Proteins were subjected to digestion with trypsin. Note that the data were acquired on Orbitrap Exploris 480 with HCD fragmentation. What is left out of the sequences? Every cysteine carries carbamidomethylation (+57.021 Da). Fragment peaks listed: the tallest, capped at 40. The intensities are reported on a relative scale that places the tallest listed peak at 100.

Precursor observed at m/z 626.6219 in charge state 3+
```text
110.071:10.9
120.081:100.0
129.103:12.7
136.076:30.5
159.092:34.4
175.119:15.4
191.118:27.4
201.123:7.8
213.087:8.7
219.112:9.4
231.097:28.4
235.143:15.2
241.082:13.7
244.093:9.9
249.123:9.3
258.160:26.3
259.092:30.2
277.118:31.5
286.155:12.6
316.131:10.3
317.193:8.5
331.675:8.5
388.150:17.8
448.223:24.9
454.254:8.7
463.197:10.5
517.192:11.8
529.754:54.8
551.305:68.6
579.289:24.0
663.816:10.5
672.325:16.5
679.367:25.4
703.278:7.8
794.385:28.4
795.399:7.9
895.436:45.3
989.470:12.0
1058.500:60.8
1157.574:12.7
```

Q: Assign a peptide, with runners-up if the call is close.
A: EEFEWVYTDQPHAAR - near certain, 99%

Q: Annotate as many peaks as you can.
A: imm(H) at 110.071; imm(F) at 120.081; imm(Y) at 136.076; imm(W) at 159.092; y1 at 175.119; a2 at 231.097; b2-H2O at 241.082; internal DQ at 244.093; internal EF-CO at 249.123; internal WV-CO at 258.160; b2 at 259.092; internal EF at 277.118; internal WV at 286.155; internal EW at 316.131; y3 at 317.193; y6-NH3++ at 331.675; b3-H2O at 388.150; y8++ at 448.223; y4 at 454.254; internal FEW at 463.197; b4-H2O at 517.192; y9++ at 529.754; y5 at 551.305; y10++ at 579.289; y11-NH3++ at 663.816; y11++ at 672.325; y6 at 679.367; b5-H2O at 703.278; y7 at 794.385; y8 at 895.436; y9 at 1058.500; y10 at 1157.574

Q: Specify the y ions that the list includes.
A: y1, y3, y4, y5, y6, y7, y8, y9, y10 and y11.

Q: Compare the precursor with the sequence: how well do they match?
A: The error is +3.1 ppm, given a calculated m/z of 626.6200.

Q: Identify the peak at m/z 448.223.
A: The ion y8++ accounts for m/z 448.223: the last 8 residues (TDQPHAAR), charge 2+.